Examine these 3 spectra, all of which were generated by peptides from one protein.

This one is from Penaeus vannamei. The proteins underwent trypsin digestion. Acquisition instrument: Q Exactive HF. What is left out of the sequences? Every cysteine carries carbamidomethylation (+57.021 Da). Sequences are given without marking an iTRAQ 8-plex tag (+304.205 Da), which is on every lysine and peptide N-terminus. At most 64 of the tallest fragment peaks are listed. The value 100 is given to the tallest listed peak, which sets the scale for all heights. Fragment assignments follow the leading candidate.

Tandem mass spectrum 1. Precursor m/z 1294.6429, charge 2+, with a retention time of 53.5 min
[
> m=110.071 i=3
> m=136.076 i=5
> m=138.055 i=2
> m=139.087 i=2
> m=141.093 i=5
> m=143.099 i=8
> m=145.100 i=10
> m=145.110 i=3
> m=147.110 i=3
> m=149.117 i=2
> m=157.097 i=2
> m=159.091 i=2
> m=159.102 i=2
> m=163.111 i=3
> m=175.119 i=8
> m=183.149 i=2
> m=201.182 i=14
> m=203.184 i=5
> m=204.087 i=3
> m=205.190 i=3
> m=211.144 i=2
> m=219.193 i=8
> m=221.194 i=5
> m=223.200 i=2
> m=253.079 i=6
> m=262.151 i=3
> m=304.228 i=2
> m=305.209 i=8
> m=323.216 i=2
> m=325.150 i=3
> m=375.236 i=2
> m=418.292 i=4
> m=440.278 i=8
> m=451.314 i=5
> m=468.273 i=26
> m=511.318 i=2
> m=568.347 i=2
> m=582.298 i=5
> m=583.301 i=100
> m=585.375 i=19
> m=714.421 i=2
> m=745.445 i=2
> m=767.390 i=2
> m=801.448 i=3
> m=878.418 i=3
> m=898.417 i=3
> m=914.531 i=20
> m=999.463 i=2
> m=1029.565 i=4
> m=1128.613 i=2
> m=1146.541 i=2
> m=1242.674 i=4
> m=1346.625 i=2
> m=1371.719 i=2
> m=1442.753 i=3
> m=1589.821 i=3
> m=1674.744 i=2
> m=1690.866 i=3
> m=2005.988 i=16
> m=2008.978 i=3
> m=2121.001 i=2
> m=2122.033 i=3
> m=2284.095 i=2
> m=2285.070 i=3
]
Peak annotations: 136.076 imm(Y); 175.119 y1; 183.149 int. PI-CO; 211.144 int. PI; 262.151 y2; 375.236 y3; 440.278 a1; 468.273 b1; 568.347 y5-NH3; 583.301 b2; 585.375 y5; 714.421 y6; 767.390 b4; 801.448 y7; 898.417 b5; 914.531 y8; 999.463 b6; 1029.565 y9; 1128.613 y10; 1146.541 b7; 1242.674 y11; 1346.625 b9; 1371.719 y12; 1442.753 y13; 1589.821 y14; 1674.744 b12; 1690.866 y15; 2005.988 y18; 2121.001 y19
Sequence: YDPSMTFAENVDLSEPILSR
Conf.: 0.99

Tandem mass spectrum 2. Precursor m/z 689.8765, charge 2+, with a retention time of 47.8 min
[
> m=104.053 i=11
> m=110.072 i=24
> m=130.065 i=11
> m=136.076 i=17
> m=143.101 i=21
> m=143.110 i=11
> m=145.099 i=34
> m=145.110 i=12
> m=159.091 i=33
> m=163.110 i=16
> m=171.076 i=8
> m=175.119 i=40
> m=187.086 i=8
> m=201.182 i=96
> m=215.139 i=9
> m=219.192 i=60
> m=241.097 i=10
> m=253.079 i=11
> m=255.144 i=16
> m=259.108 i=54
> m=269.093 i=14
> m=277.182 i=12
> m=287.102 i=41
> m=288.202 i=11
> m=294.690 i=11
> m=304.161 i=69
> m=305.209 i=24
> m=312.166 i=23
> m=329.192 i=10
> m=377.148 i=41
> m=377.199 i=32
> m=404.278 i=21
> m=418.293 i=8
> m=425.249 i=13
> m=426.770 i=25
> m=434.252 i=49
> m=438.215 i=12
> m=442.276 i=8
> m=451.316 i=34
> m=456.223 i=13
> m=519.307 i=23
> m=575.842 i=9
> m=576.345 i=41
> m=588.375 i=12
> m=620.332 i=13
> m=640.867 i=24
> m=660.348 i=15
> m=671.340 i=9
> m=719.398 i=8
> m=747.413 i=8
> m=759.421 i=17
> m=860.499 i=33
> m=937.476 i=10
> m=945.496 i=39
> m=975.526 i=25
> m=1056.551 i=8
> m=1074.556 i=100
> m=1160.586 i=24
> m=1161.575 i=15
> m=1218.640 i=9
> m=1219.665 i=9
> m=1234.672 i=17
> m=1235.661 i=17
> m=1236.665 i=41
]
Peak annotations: 104.053 imm(M); 159.091 imm(W); 175.119 y1; 255.144 y2-NH3; 305.209 whole tag; 312.166 y3-NH3; 329.192 y3; 425.249 y4-NH3; 434.252 b1; 442.276 y4; 620.332 b2; 660.348 y6; 719.398 b3; 759.421 y7; 937.476 b5; 945.496 y8
Sequence: EWVSMLGPR
Conf.: 0.99

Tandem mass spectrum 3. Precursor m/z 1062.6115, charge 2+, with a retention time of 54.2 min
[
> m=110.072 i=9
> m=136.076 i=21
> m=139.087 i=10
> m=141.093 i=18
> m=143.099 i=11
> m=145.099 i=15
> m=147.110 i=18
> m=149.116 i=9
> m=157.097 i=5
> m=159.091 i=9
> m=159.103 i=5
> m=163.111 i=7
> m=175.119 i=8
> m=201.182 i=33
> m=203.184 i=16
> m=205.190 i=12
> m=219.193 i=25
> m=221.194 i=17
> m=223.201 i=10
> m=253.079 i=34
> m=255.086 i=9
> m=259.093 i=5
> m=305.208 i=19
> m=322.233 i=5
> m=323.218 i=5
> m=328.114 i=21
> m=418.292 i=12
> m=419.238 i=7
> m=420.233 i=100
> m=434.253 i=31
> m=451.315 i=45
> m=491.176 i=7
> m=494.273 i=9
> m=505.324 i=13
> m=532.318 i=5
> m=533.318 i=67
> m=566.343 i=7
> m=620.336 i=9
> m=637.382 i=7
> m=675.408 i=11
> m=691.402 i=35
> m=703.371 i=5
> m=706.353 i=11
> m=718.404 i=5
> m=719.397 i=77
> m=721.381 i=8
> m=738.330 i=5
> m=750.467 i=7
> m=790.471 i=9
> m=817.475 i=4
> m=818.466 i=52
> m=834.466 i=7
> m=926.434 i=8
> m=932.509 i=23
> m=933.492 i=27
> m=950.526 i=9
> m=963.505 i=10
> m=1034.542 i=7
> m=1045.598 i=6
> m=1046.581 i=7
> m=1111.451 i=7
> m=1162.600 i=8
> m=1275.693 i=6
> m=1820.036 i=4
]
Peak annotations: 159.091 imm(W); 434.253 b1; 451.315 y1; 566.343 y2; 620.336 b2; 637.382 y3; 703.371 b3-H2O; 721.381 b3; 750.467 y4; 834.466 b4; 963.505 b5; 1034.542 b6; 1162.600 b8; 1275.693 b9
Sequence: EWTLEAGALVLADK
Conf.: 0.99

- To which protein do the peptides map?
  DNA replication licensing factor MCM2 (MCM2, A0A423TT33).

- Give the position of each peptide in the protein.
  EWVSMLGPR (185-193), EWTLEAGALVLADK (569-582), YDPSMTFAENVDLSEPILSR (638-657).

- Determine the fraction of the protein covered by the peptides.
  Out of 906 residues, 43; that is 5%.